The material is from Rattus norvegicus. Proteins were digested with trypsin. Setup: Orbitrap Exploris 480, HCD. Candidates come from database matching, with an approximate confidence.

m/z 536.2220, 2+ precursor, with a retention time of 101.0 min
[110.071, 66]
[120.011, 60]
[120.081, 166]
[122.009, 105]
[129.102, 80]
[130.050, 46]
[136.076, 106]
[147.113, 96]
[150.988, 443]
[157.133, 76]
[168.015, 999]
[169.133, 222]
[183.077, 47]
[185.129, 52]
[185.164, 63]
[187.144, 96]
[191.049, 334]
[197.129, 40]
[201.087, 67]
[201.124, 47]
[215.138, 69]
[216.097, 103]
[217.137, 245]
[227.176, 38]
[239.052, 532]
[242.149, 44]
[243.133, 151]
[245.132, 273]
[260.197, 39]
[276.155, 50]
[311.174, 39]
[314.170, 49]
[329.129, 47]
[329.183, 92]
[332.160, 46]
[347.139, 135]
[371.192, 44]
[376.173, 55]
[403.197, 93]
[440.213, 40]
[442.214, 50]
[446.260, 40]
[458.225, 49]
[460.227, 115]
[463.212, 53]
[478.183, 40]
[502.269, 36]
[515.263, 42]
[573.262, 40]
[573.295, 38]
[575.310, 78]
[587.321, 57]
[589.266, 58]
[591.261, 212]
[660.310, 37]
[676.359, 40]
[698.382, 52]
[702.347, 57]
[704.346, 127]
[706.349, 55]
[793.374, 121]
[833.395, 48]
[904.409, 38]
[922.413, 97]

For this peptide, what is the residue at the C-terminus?
Cysteine (C).

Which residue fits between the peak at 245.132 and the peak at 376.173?
Peak-to-peak difference 131.041; matches methionine (M), residue mass 131.040.

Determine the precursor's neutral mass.
1070.429 Da, which is the difference m/z − 1.00728 multiplied by 2.

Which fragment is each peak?
168.015 (y(1)+), 217.137 (a(2)+), 239.052 (y(2)+), 245.132 (b(2)+), 314.170 (internal LEA), 329.129 (internal MSQ-H2O), 329.183 (internal SQL), 347.139 (internal MSQ), 371.192 (internal QLE), 376.173 (b(3)+), 458.225 (internal SQLE), 591.261 (b(5)+), 704.346 (b(6)+), 833.395 (b(7)+)

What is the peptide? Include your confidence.
LMMSQLEAC[+45.9877]
Confidence: 0.99
Probably mixed in: IAPSFAVESMEDALK [z=3] - 147.113 (y(1)+), 185.129 (b(2)+), 260.197 (y(2)+), 446.260 (y(4)+), 587.321 (b(6)+), 793.374 (y(7)+), 922.413 (y(8)+)